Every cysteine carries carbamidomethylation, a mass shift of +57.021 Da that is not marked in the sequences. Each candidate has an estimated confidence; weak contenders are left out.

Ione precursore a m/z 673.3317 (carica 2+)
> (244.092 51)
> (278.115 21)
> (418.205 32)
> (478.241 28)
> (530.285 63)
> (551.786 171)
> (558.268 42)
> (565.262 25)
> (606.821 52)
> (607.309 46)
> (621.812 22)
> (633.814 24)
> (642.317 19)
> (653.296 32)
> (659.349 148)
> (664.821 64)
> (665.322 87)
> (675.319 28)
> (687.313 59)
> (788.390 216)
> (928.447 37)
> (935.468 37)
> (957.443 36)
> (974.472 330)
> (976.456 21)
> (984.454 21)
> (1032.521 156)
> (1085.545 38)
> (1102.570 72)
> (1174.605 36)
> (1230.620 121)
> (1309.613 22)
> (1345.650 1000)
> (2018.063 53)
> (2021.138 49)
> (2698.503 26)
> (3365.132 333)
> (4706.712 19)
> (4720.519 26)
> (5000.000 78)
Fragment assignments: 418.205 y3, 659.349 y5, 788.390 y6, 974.472 y7, 1102.570 y8, 551.786 y8(2+), 1230.620 y9, 244.092 b2, 558.268 b4, 687.313 b5, 928.447 b7, 642.317 y5-17, 957.443 y7-17, 1085.545 y8-17, 607.309 y9-17(2+), 664.821 precursor-17(2+), 1345.650 precursor, 665.322 precursor-17(2+) iso1
Candidates:
- DQKWEQIQDR [0.99]
Mods: none
Precursor error: +4.9 ppm
Share of listed intensity explained: 69%
Backbone bonds with an ion: 6 of 9
Neutral mass: 1344.649 Da
Residues whose order the peaks leave open: Q6-I7, Q8-R10

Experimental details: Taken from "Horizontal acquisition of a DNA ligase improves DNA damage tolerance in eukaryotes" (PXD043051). This sample is of Adineta vaga origin. Experimental condition: material: whole animal soluble protein extract. Digestion was done with trypsin. Data acquired on timsTOF Pro.